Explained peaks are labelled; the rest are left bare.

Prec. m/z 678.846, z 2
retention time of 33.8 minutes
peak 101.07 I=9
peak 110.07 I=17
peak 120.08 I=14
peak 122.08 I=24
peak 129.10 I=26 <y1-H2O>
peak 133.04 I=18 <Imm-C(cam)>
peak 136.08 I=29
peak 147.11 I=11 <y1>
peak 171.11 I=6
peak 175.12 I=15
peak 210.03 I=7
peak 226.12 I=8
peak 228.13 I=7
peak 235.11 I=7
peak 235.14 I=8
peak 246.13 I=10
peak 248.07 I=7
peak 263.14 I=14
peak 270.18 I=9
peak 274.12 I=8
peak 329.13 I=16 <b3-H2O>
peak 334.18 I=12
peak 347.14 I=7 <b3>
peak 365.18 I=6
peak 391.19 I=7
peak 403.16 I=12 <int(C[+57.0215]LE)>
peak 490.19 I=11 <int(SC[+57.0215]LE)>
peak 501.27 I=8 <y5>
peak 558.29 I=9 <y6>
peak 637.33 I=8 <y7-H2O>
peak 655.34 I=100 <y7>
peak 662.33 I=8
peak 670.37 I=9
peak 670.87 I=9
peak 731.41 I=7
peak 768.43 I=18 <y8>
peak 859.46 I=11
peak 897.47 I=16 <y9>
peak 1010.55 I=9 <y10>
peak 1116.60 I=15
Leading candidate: VSC[+57.0215]LEIPGPSGP[+15.9949]K (0.35); else VSC[+57.0215]LEIPGP[+15.9949]SGPK (0.35)
These differ only in where the modification sits.
Measured neutral mass: 1355.677 Da

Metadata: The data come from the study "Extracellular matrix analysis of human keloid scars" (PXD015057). Source species: Homo sapiens. Experimental condition: material: dermis (de-epithelialized skin); extract: 0.5 M sodium chloride (loosely bound ECM fraction). The peptides come from proteins digested with trypsin. What were the spectra measured on? Q Exactive.